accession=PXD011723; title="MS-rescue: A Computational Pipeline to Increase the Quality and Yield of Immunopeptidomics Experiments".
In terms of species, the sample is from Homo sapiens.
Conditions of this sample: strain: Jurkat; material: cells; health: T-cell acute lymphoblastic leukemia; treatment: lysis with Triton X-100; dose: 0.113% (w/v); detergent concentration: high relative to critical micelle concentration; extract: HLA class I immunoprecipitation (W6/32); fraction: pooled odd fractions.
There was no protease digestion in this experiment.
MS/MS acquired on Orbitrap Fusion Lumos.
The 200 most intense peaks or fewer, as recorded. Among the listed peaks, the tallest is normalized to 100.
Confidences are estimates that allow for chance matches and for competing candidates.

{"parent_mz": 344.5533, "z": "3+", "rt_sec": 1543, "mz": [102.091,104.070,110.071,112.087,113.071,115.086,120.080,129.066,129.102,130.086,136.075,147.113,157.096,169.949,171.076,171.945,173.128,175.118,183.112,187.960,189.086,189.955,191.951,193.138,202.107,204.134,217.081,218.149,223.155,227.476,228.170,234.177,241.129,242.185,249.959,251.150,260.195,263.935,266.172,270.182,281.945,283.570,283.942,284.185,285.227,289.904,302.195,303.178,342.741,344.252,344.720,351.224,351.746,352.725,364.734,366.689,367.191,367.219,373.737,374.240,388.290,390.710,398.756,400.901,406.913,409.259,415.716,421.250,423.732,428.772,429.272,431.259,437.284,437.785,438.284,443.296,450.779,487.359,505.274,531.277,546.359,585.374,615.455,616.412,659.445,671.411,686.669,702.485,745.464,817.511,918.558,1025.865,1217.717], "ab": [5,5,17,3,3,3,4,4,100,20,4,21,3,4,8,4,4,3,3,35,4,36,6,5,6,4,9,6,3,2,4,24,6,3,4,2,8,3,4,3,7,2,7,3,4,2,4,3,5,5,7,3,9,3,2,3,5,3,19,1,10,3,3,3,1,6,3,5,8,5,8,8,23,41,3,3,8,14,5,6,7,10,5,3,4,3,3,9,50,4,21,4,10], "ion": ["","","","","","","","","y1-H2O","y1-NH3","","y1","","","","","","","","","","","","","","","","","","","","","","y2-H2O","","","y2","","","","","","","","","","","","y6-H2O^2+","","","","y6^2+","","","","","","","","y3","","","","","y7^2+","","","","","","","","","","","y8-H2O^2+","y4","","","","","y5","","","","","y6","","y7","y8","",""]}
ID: ITDSKVKLK
Assignment confidence: 0.99
Modified residues: none
Calculated monoisotopic mass: 1030.6386 Da
Mass error: -0.6 ppm
Matched intensity: 31%
Cleavages seen: 8 of 8
Observed mass: 1030.638 Da
Residues the ladder does not order: none